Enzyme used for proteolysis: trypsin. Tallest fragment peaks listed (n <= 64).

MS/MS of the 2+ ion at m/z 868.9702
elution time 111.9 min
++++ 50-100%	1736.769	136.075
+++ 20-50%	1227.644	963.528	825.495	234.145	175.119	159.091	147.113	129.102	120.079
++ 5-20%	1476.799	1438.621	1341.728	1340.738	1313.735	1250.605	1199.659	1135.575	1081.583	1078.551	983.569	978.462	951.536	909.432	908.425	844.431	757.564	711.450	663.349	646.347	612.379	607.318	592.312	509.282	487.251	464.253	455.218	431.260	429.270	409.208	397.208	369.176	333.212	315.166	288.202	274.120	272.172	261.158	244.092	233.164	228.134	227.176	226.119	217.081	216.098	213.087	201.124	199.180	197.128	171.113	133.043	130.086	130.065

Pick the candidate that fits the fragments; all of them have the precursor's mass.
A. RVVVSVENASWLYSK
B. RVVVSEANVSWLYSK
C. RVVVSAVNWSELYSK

Candidate C: RVVVSAVNWSELYSK. How many b and y ions match? 5 for A, 5 for B and 8 for C.

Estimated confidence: 0.99
Annotated peaks:
* 129.102 = y1-H2O
* 130.086 = y1-NH3
* 136.075 = imm. Y
* 147.113 = y1
* 159.091 = imm. W
* 234.145 = y2
* 397.208 = y3
* 612.379 = b6
* 711.450 = b7
* 825.495 = b8
* 1081.583 = b10-NH3
* 1199.659 = a11
* 1227.644 = b11
* 1340.738 = b12
Looks chimeric with: ILGC[Carbamidomethyl]SDLDEAAQMSVK (2+, m/z 868.91): b2 227.176, y3 333.212, y4 464.253, y5 592.312, y6 663.349